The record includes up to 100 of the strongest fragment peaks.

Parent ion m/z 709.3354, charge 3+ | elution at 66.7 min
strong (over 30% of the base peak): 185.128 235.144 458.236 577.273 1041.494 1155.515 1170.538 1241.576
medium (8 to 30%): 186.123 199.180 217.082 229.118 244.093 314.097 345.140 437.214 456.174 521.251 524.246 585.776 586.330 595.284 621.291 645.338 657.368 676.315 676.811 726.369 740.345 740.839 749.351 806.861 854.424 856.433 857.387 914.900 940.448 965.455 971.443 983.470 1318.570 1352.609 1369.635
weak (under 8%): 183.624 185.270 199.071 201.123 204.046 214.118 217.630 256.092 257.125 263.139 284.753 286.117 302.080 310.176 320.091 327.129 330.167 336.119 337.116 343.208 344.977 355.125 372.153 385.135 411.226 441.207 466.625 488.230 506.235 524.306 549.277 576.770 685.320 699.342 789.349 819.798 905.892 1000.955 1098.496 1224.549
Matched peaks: y(4) at 458.236; y(5) at 586.330; y(6) at 657.368; y(9) at 940.448; y(10) at 1041.494; y(10)^2 at 521.251; y(11) at 1170.538; y(11)^2 at 585.776; y(12) at 1241.576; y(12)^2 at 621.291; y(13) at 1369.635; y(13)^2 at 685.320; y(14)^2 at 749.351; y(15)^2 at 806.861; y(16)^2 at 857.387; y(17)^2 at 914.900; y(18)^2 at 971.443; b(2) at 185.128; y(4)-17 at 441.207; y(11)-18^2 at 576.770; y(12)-17 at 1224.549; y(13)-17 at 1352.609; y(13)-18^2 at 676.315; y(13)-17^2 at 676.811; y(14)-17^2 at 740.839; y(17)-18^2 at 905.892; b(7)-17 at 740.345; internal TN[Ammonia-loss] at 199.071; internal LD-28 at 201.123; internal DT at 217.082; internal LD at 229.118; internal DQ at 244.093; internal TN[Ammonia-loss]G at 256.092; internal QQ at 257.125; internal TDQ-18 at 327.129; internal LDT at 330.167; internal TDQ at 345.140; internal N[Ammonia-loss]GEA at 355.125; internal DQQ at 372.153; internal ETN[Ammonia-loss]G at 385.135
Hits: {"ALLDTDQQAETN[Ammonia-loss]GEAKPARD": "70%"}
Precursor neutral mass: 2124.984 Da

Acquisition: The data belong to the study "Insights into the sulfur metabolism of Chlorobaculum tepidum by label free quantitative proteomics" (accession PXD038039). Sample origin: Chlorobaculum tepidum TLS. The sample: material: whole cell lysate; time: 20 hours post incubation. The protease used was trypsin. Peptides were fragmented with HCD.